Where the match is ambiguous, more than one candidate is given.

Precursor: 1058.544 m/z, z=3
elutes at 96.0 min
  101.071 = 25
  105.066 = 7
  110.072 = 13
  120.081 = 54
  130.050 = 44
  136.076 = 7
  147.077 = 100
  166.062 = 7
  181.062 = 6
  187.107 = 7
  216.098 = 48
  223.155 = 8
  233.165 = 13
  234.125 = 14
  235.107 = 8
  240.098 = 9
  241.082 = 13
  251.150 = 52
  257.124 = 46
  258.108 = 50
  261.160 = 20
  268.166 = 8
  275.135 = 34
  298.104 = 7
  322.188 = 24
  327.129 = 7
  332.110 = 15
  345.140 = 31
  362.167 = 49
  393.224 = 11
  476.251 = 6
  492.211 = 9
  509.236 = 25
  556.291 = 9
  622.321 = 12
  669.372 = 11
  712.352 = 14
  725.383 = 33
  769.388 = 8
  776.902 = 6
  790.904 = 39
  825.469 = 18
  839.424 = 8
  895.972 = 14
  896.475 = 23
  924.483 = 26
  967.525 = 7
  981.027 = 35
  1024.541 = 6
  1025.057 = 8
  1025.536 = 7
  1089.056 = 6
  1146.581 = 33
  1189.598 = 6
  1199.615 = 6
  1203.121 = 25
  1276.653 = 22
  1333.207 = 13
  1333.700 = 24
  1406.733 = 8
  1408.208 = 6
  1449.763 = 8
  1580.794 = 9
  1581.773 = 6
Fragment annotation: 147.077 [y1]; 275.135 [y2]; 362.167 [y3]; 509.236 [y4]; 622.321 [y5]; 769.388 [y6]; 251.150 [b2]; 322.188 [b3]; 393.224 [b4]; 556.291 [b5]; 669.372 [b6]; 825.469 [b7]; 1449.763 [b14]; 725.383 [b14++]; 1580.794 [b15]; 790.904 [b15++]; 839.424 [b16++]; 895.972 [b17++]; 924.483 [b18++]; 981.027 [b19++]; 1024.541 [b20++]; 1089.056 [b21++]; 1146.581 [b22++]; 1203.121 [b23++]; 1276.653 [b24++]; 1406.733 [b26++]; 130.050 [y1-NH3]; 257.124 [y2-H2O]; 258.108 [y2-NH3]; 345.140 [y3-NH3]; 492.211 [y4-NH3]; 223.155 [a2]; 216.098 [int(SQ)]; 233.165 [int(IF-CO)]; 235.107 [int(AY)]; 261.160 [int(IF)]; 268.166 [int(PLG)]; 332.110 [int(SED)]; 476.251 [int(LFSQ)]; 101.071 [immonium Q]; 110.072 [immonium H]; 120.081 [immonium F]; 136.076 [immonium Y]; 896.475 [b17++ M+1]
Putative peptide: LHAAYIRPGGVAQDMPLGLSEDIFLFSQQ
Chance of being right: 0.99
Lower-ranked matches: none close
Chemical formula: C144H221N37O42S; Calculated monoisotopic mass: 3172.6016 Da; Share of listed intensity explained: 85%; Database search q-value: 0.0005; Neutral mass: 3172.610 Da; Specificity: one end was not made by the enzyme; Residues whose order the peaks leave open: L1-H2, P8-D14

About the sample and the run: The origin of the sample is Marchantia polymorpha. enzyme=trypsin. The instrument was Q Exactive, and the fragmentation method was HCD.